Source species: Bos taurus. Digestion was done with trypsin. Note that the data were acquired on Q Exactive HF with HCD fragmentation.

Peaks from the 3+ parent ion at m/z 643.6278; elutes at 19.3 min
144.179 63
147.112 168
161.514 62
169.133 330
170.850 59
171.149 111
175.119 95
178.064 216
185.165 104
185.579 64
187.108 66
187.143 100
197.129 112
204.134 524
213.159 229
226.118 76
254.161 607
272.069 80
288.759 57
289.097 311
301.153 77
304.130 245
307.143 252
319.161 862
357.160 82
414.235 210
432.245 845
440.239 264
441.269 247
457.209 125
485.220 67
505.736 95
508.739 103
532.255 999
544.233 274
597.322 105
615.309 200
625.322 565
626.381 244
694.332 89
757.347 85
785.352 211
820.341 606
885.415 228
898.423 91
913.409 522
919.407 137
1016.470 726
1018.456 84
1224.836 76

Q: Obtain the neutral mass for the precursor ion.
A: 1927.862 Da, calculated as (m/z − 1.00728) × 3.

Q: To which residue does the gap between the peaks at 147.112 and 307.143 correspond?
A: Between the peaks lies a gap of 160.031, matching cysteine (C) with carbamidomethylation, for which the residue mass is 160.031.

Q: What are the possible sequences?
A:
1. RPWGQC[+57.0215]QPVC[+57.0215]QPQC[+57.0215]K [99%]

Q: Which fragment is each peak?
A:
| m/z | ion |
|---|---|
| 147.112 | y1 |
| 307.143 | y2 |
| 532.255 | y4 |
| 820.341 | y6 |
| 919.407 | y7 |
| 1016.470 | y8 |
| 508.739 | y8^2 |
| 254.161 | b2 |
| 440.239 | b3 |
| 625.322 | b5 |
| 785.352 | b6 |
| 913.409 | b7 |
| 457.209 | b7^2 |
| 505.736 | b8^2 |
| 597.322 | a5 |
| 885.415 | a7 |
| 169.133 | int(PV-28) |
| 197.129 | int(PV) |
| 226.118 | int(QP) |
| 289.097 | int(QC[+57.0215]) |
| 357.160 | int(PVC[+57.0215]) |
| 485.220 | int(C[+57.0215]QPV) |

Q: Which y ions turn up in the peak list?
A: y1, y2, y4, y6, y7 and y8.

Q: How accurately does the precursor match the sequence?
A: Since the calculated m/z is 643.6274, the error works out to +0.6 ppm.

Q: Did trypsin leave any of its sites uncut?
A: Missed cleavages: none.